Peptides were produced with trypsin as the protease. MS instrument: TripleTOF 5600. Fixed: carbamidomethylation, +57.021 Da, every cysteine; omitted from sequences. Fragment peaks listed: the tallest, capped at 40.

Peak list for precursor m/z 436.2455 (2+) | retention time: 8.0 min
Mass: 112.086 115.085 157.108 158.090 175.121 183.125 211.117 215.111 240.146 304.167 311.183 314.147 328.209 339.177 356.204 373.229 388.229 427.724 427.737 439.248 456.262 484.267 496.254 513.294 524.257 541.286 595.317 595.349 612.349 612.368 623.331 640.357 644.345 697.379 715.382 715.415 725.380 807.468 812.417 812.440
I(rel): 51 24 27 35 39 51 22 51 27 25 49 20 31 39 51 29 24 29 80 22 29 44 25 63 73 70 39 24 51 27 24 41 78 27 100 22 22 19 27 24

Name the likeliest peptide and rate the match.
RAGAQGVGR
Posterior probability: 99%
Also possible: n/a

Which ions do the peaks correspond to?
imm R-NH3 (112.086); y1-H2O (157.108); y1-NH3 (158.090); y1 (175.121); b2-NH3 (211.117); y2-NH3 (215.111); GAQG internal (314.147); a4 (328.209); b4-NH3 (339.177); b4 (356.204); y4 (388.229); precursor-NH3++ (427.737); b5 (484.267); a6 (513.294); b6-NH3 (524.257); b6 (541.286); b7-NH3 (623.331); b7 (640.357); y7 (644.345); b8 (697.379); y8 (715.382)

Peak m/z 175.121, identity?
mz=175.121; ion=y1; description=the last residue (R), charge 1+

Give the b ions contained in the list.
b4, b5, b6, b7 and b8.

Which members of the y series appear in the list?
y1, y4, y7 and y8.